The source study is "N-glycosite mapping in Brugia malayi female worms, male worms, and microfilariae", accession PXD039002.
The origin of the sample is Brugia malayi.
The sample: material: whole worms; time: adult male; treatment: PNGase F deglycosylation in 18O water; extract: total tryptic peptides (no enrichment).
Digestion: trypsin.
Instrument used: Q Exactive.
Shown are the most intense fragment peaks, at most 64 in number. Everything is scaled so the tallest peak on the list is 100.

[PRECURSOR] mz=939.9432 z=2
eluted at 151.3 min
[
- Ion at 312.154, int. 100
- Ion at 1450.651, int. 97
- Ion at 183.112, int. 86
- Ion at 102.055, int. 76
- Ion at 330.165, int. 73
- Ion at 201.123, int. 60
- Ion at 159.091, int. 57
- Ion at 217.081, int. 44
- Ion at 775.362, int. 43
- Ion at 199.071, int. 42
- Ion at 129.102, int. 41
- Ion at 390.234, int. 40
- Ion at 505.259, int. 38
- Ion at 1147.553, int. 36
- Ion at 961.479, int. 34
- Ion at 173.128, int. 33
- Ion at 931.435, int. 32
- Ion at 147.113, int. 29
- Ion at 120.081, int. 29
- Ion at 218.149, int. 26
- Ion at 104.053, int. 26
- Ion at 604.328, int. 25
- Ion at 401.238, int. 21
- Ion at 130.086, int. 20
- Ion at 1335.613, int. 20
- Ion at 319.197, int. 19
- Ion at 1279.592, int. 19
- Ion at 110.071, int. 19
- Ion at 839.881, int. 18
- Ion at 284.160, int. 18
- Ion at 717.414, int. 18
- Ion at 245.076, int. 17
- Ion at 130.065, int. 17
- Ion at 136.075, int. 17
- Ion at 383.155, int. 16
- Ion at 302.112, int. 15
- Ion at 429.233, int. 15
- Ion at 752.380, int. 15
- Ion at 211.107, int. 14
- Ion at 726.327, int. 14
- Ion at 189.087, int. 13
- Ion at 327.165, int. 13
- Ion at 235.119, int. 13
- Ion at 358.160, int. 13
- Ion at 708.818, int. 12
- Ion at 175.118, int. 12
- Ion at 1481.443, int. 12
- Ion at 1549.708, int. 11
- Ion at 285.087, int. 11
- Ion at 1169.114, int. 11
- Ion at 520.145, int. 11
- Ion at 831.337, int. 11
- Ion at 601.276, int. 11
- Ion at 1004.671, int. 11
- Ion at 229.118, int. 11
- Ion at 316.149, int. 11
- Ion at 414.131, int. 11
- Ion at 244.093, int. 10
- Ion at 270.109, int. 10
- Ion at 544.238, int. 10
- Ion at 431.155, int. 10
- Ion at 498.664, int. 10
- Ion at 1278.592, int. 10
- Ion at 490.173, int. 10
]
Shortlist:
1) LSEVN[+0.9840]GMWDELVDATAK - secure
Modified residues: deamidation on N5 | Elemental formula: C81H127N19O30S | Monoisotopic mass: 1877.8717 Da | Error: +0.1 ppm | Share of listed intensity explained: 80% | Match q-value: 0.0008 | Species: Brugia malayi | Observed mass: 1877.872 Da
Peak assignments:
102.055 → imm. E
104.053 → imm. M
129.102 → y1-H2O
130.086 → y1-NH3
147.113 → y1
159.091 → imm. W
173.128 → a2
183.112 → b2-H2O
189.087 → internal SE-CO
199.071 → internal SE-H2O
201.123 → b2
211.107 → internal EV-H2O
217.081 → internal SE
218.149 → y2
229.118 → internal EV
245.076 → internal DE
302.112 → internal WD
312.154 → b3-H2O
316.149 → internal SEV
319.197 → y3
330.165 → b3
358.160 → internal DEL
390.234 → y4
401.238 → a4
429.233 → b4
431.155 → internal WDE
490.173 → internal N[+0.9840]GMW
505.259 → y5
544.238 → internal WDEL
601.276 → b6
604.328 → y6
717.414 → y7
775.362 → y14++
839.881 → y15++
931.435 → prec-NH3++
961.479 → y9
1147.553 → y10
1278.592 → y11
1335.613 → y12
1450.651 → y13
1549.708 → y14